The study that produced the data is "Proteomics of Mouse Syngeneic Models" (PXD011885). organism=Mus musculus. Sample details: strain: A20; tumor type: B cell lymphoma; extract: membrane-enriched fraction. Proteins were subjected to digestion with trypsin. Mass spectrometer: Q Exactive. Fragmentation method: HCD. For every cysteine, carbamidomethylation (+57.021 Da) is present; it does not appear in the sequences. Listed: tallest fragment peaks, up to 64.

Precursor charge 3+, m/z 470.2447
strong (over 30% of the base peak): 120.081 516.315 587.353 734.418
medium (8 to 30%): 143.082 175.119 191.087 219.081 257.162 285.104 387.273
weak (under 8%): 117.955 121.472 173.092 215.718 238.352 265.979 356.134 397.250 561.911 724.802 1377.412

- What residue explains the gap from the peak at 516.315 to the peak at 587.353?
  The interval measures 71.038 and matches alanine (A), residue mass 71.037.

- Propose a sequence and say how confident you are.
  1) SMVDELFAEIVR	99%

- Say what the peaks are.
  120.08 is immonium F | 175.12 is y1 | 191.09 is a2 | 219.08 is b2 | 257.16 is y2-17 | 387.27 is y3 | 516.32 is y4 | 587.35 is y5 | 734.42 is y6

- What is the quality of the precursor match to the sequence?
  With a calculated m/z of 470.2429, the error comes to +3.9 ppm.

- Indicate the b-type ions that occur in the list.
  b2.